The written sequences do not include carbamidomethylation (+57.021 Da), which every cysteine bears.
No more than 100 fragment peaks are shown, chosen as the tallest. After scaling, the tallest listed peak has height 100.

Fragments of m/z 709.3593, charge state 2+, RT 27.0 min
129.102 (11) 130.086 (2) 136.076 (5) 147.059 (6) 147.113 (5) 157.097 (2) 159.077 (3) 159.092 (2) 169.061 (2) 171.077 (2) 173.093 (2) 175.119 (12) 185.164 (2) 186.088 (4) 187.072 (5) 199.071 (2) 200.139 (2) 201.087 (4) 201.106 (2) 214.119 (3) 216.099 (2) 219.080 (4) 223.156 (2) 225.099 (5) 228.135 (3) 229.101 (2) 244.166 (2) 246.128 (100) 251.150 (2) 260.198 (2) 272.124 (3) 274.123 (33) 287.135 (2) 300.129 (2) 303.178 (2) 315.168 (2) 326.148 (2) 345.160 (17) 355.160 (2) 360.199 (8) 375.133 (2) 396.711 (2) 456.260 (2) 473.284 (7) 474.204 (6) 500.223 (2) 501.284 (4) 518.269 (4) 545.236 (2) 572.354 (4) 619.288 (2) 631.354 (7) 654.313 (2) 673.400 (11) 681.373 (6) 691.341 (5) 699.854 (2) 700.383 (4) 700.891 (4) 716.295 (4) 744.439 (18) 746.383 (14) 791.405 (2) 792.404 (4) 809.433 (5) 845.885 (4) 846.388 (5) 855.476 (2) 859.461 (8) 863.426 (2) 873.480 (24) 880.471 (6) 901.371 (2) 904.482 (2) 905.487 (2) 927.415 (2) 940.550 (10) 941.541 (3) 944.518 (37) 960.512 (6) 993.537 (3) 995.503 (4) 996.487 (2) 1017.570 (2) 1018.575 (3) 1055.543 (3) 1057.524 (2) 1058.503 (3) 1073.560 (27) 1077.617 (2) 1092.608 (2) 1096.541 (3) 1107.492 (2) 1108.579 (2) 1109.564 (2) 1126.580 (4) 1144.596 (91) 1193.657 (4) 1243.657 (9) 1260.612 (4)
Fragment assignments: 175.12 -> y1 +R, 303.18 -> y2 +Q, 360.20 -> y3 +G, 473.28 -> y4 +L, 572.35 -> y5 +V, 673.40 -> y6 +T, 744.44 -> y7 +A, 873.48 -> y8 +E, 944.52 -> y9 +A, 1073.56 -> y10 +E, 1144.60 -> y11 +A, 1243.66 -> y12 +V, 274.12 -> b2 +(carb)-MV, 345.16 -> b3 +A, 474.20 -> b4 +E, 545.24 -> b5 +A, 456.26 -> y4-NH3, 855.48 -> y8-H2O, 1055.54 -> y10-H2O, 1126.58 -> y11-H2O, 147.06 -> a1, 246.13 -> a2, 173.09 -> internal-AT, 186.09 -> internal-GQ, 201.09 -> internal-AE, 272.12 -> internal-AEA
Putative IDs:
1. (carb)-MVAEAEATVLGQR	85%
2. other	15%
Calculated mass: 1416.7031 Da; Matched intensity: 64%; Bond coverage: 12 of 12; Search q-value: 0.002; Protein's organism: Homo sapiens; Residues whose order the peaks leave open: none

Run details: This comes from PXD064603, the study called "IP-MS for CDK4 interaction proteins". The sample is from Homo sapiens. The digestion used trypsin. These are HCD spectra acquired on Orbitrap Fusion Lumos.